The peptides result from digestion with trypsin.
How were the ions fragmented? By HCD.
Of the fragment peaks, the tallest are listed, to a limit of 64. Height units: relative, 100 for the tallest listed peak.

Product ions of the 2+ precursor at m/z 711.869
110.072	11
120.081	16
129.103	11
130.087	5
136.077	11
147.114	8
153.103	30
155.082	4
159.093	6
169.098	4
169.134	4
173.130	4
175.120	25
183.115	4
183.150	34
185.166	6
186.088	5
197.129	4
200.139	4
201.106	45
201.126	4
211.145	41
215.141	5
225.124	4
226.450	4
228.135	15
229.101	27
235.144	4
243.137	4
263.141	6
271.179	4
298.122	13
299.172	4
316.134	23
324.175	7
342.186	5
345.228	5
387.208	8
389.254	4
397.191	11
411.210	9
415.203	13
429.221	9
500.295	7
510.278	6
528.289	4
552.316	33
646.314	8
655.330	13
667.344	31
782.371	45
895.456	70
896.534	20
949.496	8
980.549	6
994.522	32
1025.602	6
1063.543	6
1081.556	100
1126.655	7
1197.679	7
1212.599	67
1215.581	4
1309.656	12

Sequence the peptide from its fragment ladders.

Precursor at m/z 711.869 and 2+, hence neutral mass 1421.723 Da.

With water plus a proton (19.018) as the starting point, the y ladder from the C-terminus reads:
y1 175.120: +156.102 = R
y3 389.254: +214.134 = maybe L/I + T; order not shown
y4 552.316: +163.062 = Y
y5 667.344: +115.028 = D
y6 782.371: +115.027 = D
y7 895.456: +113.085 = L/I
y8 994.522: +99.066 = V
y9 1081.556: +87.034 = S
y10 1212.599: +131.043 = M
y11 1309.656: +97.057 = P
Subtract the last y ion from the whole peptide (MH+): 113.07 = L/I

b ladder (N-terminus first), start = proton (1.007):
b2 211.145: +210.138 = maybe L/I + P; order not shown
b3 342.186: +131.041 = M
b4 429.221: +87.035 = S
b5 528.289: +99.068 = V

Sequence with mass gaps: LPMSVLDDY<214.134>R. L = Leu or Ile.

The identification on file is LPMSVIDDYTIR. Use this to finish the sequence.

214.134 Da is TI, whose residues add up to 214.132.
Calculated mass 1421.722 Da; observed 1421.723 Da.

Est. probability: 0.99
Peak annotations:
m/z 136.077: immonium Y
m/z 175.120: y1+
m/z 183.150: a2+
m/z 197.129: TI-H2O internal
m/z 201.106: PM-CO internal
m/z 211.145: b2+
m/z 215.141: TI internal
m/z 229.101: PM internal
m/z 271.179: y2-NH3+
m/z 298.122: PMS-H2O internal
m/z 316.134: PMS internal
m/z 324.175: b3-H2O+
m/z 342.186: b3+
m/z 389.254: y3+
m/z 411.210: b4-H2O+
m/z 415.203: PMSV internal
m/z 429.221: b4+
m/z 500.295: a5+
m/z 510.278: b5-H2O+
m/z 528.289: b5+
m/z 552.316: y4+
m/z 655.330: y11++
m/z 667.344: y5+
m/z 782.371: y6+
m/z 895.456: y7+
m/z 994.522: y8+
m/z 1063.543: y9-H2O+
m/z 1081.556: y9+
m/z 1212.599: y10+
m/z 1309.656: y11+